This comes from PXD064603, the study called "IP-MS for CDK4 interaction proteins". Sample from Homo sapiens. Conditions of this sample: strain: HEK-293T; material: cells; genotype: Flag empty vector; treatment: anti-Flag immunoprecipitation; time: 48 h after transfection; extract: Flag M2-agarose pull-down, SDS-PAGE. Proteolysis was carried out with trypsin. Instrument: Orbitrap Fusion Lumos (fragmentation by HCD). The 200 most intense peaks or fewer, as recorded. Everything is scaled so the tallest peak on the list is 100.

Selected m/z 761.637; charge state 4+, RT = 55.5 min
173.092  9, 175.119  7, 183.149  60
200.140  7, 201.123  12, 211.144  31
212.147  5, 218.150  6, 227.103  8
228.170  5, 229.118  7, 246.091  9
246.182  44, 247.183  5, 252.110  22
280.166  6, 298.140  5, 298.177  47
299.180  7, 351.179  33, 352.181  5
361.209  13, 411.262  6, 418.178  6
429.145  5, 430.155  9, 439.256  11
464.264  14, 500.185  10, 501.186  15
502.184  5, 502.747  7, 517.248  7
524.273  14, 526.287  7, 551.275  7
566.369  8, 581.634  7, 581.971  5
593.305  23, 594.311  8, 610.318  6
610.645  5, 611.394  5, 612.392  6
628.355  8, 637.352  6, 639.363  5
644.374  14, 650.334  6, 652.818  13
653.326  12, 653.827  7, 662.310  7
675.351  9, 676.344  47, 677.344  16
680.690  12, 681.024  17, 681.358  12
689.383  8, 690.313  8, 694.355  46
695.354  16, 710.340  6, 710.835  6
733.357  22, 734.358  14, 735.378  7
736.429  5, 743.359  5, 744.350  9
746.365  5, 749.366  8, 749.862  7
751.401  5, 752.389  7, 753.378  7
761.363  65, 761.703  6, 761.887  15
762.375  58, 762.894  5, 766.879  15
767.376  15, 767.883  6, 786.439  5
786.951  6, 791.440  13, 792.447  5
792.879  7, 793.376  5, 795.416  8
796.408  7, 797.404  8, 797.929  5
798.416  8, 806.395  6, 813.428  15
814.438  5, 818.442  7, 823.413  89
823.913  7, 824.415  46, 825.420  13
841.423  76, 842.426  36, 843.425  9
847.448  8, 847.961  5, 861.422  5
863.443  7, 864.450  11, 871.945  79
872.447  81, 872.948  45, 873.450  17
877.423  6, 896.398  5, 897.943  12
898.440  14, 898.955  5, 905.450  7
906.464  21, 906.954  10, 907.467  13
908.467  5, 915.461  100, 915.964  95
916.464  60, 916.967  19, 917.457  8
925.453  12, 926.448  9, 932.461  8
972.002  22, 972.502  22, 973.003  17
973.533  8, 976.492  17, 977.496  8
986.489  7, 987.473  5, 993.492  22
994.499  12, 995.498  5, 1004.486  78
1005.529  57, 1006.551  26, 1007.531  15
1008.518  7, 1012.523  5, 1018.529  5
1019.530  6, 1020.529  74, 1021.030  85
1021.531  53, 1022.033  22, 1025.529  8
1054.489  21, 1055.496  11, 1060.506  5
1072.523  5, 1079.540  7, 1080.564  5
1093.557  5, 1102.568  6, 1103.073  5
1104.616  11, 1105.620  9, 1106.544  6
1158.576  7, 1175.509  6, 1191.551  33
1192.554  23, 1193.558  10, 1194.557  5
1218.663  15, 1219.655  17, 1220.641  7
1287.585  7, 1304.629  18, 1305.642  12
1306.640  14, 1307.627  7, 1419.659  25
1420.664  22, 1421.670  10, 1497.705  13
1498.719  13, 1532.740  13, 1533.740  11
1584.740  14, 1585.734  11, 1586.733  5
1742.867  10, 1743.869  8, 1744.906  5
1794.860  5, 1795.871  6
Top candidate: NHVLETFYPISPIIDLHEC[Propionamide]NIYDVK, 0.70
Fragment annotation: internal PI-CO = 183.149 | internal IS = 201.123 | internal PI = 211.144 | internal PI iso1 = 212.147 | y2-H2O = 228.170 | internal ID = 229.118 | y2 = 246.182 | y2 iso1 = 247.183 | b2 = 252.110 | internal PIS-H2O = 280.166 | internal PIS = 298.177 | internal PIS iso1 = 299.180 | b3 = 351.179 | b3 iso1 = 352.181 | y3 = 361.209 | internal ISPI = 411.262 | internal PIID = 439.256 | b4 = 464.264 | b8++ = 502.747 | y4 = 524.273 | b9++ = 551.275 | y14+++ = 581.634 | y14+++ iso1 = 581.971 | b5 = 593.305 | b5 iso1 = 594.311 | y15+++ = 610.645 | y5 = 637.352 | y10++ = 652.818 | b6-H2O = 676.344 | b6-H2O iso1 = 677.344 | y17+++ = 680.690 | y17+++ iso1 = 681.024 | y17+++ iso2 = 681.358 | b6 = 694.355 | b6 iso1 = 695.354 | y11++ = 710.340 | y11++ iso1 = 710.835 | y6 = 751.401 | y12++ = 766.879 | y12++ iso1 = 767.376 | y12++ iso2 = 767.883 | a7 = 813.428 | a7 iso1 = 814.438 | y13++ = 823.413 | y13++ iso1 = 823.913 | b7 = 841.423 | b7 iso1 = 842.426 | b7 iso2 = 843.425 | y14++ = 871.945 | y14++ iso1 = 872.447 | y14++ iso2 = 872.948 | y14++ iso3 = 873.450 | y15-H2O++ = 906.464 | y15-NH3++ = 906.954 | y15++ = 915.461 | y15++ iso1 = 915.964 | y15++ iso2 = 916.464 | y15++ iso3 = 916.967 | y7 = 925.453 | y16++ = 972.002 | y16++ iso1 = 972.502 | y16++ iso2 = 973.003 | a8 = 976.492 | a8 iso1 = 977.496 | b8 = 1004.486 | y17++ = 1020.529 | y17++ iso1 = 1021.030 | y17++ iso2 = 1021.531 | y17++ iso3 = 1022.033 | y8 = 1054.489 | y8 iso1 = 1055.496 | y18-NH3++ = 1093.557 | y9 = 1191.551 | y9 iso1 = 1192.554 | y9 iso2 = 1193.558 | y9 iso3 = 1194.557 | y10 = 1304.629 | y10 iso1 = 1305.642 | y10 iso2 = 1306.640 | y11 = 1419.659 | y11 iso1 = 1420.664 | y11 iso2 = 1421.670 | y12 = 1532.740 | y12 iso1 = 1533.740 | y14 = 1742.867 | y14 iso1 = 1743.869